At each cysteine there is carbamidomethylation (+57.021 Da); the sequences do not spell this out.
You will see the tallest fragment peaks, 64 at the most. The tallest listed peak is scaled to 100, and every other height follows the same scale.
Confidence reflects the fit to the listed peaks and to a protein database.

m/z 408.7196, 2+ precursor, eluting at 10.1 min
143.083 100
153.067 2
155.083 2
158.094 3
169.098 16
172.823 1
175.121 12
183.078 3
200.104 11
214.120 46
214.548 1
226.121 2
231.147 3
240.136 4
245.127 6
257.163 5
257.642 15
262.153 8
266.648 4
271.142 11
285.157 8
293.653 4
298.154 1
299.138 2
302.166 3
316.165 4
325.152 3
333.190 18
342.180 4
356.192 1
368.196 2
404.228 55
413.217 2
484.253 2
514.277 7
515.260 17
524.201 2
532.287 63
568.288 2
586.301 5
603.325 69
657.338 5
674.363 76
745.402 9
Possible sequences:
1. AAAAQAASR, probability 99%
PTMs: none
Chemical formula: C32H57N13O12
Intensity explained: 92%
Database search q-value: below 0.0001
Annotated peaks: {"b2": 143.083, "y7": 674.363, "y6": 603.325, "y5": 532.287, "y4": 404.228, "b3": 214.120, "y3": 333.190, "y5-NH3": 515.260, "y5-H2O 2+": 257.642, "y1": 175.121, "int AQ": 200.104, "int AAQ": 271.142, "y8": 745.402, "y2": 262.153, "b4": 285.157, "y5-H2O": 514.277, "y2-NH3": 245.127, "y7-NH3": 657.338, "a4": 257.163, "y6-NH3": 586.301, "y3-NH3": 316.165, "y6-NH3 2+": 293.653, "int AAAQ": 342.180, "y5 2+": 266.648, "y1-NH3": 158.094, "y6 2+": 302.166, "b5": 413.217, "b6": 484.253}

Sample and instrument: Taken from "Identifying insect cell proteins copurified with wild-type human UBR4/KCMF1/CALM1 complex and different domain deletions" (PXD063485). Taxon: Trichoplusia ni. Experimental condition: strain: High Five cells; material: purified recombinant human UBR4/KCMF1/CALM1 complex with copurified insect proteins; extract: HisTrap affinity and size-exclusion purification. The protein sample was treated with trypsin for digestion. Spectra were acquired by HCD fragmentation; the instrument was Orbitrap Exploris 480.